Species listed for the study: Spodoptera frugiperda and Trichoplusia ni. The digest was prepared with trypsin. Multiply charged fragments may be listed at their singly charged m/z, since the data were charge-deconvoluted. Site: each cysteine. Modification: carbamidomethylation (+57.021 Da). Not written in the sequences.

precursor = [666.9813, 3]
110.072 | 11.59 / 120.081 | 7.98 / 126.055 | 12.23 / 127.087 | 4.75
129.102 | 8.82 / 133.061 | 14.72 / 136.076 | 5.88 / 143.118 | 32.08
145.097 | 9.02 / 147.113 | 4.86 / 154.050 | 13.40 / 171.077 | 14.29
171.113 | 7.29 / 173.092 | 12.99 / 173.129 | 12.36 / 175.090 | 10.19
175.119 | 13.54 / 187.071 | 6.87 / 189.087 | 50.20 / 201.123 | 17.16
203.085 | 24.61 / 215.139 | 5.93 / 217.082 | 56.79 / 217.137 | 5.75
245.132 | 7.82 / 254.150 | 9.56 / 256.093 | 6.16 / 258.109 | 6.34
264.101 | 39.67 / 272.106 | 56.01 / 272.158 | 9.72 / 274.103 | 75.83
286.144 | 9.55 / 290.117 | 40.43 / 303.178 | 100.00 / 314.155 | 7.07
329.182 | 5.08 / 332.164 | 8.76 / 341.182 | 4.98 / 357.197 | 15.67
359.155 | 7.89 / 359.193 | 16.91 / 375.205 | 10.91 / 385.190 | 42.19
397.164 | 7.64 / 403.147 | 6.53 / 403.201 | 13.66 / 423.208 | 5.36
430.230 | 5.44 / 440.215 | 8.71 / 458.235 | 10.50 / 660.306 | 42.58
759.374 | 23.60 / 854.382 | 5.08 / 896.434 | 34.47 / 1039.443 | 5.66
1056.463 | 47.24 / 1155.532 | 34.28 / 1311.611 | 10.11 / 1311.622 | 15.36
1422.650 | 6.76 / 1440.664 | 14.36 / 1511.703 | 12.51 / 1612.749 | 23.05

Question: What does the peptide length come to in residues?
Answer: 19 residues long.

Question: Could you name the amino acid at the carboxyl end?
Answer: R = arginine.

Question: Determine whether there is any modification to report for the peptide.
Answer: None.

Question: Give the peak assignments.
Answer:
175.119  y1
303.178  y2
660.306  y6
759.374  y7
896.434  y8
1056.463  y9
1155.532  y10
1311.622  y12
1440.664  y13
1511.703  y14
1612.749  y15
217.082  b2
274.103  b3
1039.443  y9-NH3
1422.650  y13-H2O
256.093  b3-H2O
189.087  a2
143.118  internal GI-CO
145.097  internal TA-CO
171.113  internal GI
173.092  internal TA
187.071  internal EG
215.139  internal IT
258.109  internal AEG
359.155  internal TAEG
397.164  internal VCH
110.072  imm(H)

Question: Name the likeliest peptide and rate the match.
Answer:
  SEGITAEGVVCHVGNADQR (0.99)

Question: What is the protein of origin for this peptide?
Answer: SFRICE_000871 (LOC118272874, A0A2H1VNY5, Spodoptera frugiperda), residues 80 to 98.

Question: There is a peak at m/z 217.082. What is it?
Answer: Ion: b2. m/z: 217.082. Corresponds to the first 2 residues (SE), charge 1+.